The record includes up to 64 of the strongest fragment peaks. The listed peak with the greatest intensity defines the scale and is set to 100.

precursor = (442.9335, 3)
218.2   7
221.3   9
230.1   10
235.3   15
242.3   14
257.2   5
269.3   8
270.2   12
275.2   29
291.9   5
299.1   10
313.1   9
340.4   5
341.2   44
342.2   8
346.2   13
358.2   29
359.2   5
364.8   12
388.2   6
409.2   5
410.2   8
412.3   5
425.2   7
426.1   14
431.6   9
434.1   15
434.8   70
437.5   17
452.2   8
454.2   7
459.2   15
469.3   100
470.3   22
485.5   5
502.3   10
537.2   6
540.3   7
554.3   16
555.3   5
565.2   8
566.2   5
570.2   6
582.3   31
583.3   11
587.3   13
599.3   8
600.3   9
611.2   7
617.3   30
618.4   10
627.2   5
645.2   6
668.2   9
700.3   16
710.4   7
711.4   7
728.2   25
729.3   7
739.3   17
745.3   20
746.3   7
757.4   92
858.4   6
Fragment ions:
| m/z | ion |
|---|---|
| 275.2 | y_2 |
| 388.2 | y_3 |
| 502.3 | y_4 |
| 617.3 | y_5 |
| 745.3 | y_6 |
| 858.4 | y_7 |
| 270.2 | b_2 |
| 341.2 | b_3 |
| 469.3 | b_4 |
| 235.3 | b_4^2 |
| 582.3 | b_5 |
| 710.4 | b_6 |
| 257.2 | y_2-18 |
| 599.3 | y_5-18 |
| 242.3 | a_2 |
| 313.1 | a_3 |
| 583.3 | b_5 13C |
| 618.4 | y_5 13C |
| 746.3 | y_6 13C |
Call: RIAQLQDNIKK
Reliability: confident, 99%
Molecular formula: C57H103N19O17
Precursor error: +0.6 ppm
Share of listed intensity explained: 39%
Bonds covered: 8 of 10
Protein match: Uncharacterized protein YceH (yceH, O34833)
Protein positions: 348-358
Taxon: Bacillus subtilis
Measured neutral mass: 1325.779 Da
Stretches of unproven order: R1-I2

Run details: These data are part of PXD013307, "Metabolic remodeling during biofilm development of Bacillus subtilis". Taxon: Bacillus subtilis subsp. subtilis NCIB 3610 = ATCC 6051 = DSM 10. Digestion enzyme: trypsin. Dissociation method: HCD. MS2 resolution: low (0.5 m/z tolerance).